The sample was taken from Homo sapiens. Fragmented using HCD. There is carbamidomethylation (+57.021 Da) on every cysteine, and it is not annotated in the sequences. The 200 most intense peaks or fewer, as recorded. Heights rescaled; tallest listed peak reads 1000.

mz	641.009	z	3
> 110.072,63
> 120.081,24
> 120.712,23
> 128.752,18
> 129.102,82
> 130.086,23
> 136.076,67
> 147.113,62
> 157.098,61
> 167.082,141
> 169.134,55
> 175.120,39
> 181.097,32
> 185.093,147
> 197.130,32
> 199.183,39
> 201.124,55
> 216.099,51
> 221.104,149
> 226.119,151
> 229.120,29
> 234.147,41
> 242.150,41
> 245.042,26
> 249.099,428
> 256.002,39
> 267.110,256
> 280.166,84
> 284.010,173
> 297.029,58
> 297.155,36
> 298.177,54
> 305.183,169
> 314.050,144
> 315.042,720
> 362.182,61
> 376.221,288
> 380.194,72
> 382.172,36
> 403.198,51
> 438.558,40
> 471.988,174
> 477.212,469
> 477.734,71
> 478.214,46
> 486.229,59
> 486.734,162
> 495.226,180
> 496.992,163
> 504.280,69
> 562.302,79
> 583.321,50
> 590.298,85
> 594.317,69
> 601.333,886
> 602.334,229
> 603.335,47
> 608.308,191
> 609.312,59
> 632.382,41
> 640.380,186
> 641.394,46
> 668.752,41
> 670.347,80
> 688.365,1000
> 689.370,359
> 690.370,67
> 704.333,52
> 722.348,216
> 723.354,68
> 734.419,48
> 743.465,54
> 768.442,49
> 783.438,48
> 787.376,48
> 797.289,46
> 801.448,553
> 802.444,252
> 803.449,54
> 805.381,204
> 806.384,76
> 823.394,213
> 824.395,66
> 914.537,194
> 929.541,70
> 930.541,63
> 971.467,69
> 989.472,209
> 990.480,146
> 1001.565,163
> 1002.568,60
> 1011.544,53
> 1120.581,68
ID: EHIDINTPSLLSPQAGTK (99%)
Theoretical neutral mass: 1919.9953 Da; Bond coverage: 15 of 17; From protein: Arrestin domain-containing protein 3 (ARRDC3, Q96B67); Position in protein: 160-177; Precursor neutral mass: 1920.005 Da; Stretches of unproven order: E1-H2, G16-T17
Marked peaks: y7 688.365 | y6 601.333 | y8 801.448 | b4-H2O 477.212 | b2-H2O 249.099 | y7 iso1 689.370 | y4 376.221 | b2 267.110 | y8 iso1 802.444 | y6 iso1 602.334 | b6 722.348 | b7 823.394 | b9-H2O 989.472 | b7-H2O 805.381 | y9 914.537 | b5 608.308 | b4 495.226 | y3 305.183 | y10 1001.565 | int. PQ 226.119 | int. PS 185.093 | b9-H2O iso1 990.480 | int. PS-H2O 167.082 | b5-H2O 590.298 | int. PSL-H2O 280.166 | y1-H2O 129.102 | y7-H2O 670.347 | b7-H2O iso1 806.384 | b3 380.194 | y5 504.280 | b6 iso1 723.354 | y7 iso2 690.370 | b7 iso1 824.395 | H immonium 110.072 | y1 147.113 | int. PS-CO 157.098 | b3-H2O 362.182 | y10 iso1 1002.568 | b5 iso1 609.312 | int. SL 201.124 | y8 iso2 803.449 | int. PSL 298.177 | b6-H2O 704.333 | b7-H2O 2+ 403.198 | int. NT 216.099 | y6-H2O 583.321 | y8-H2O 783.438 | y6 iso2 603.335 | b4-H2O iso1 478.214 | int. PQA 297.155 | int. ID 229.120 | y1-NH3 130.086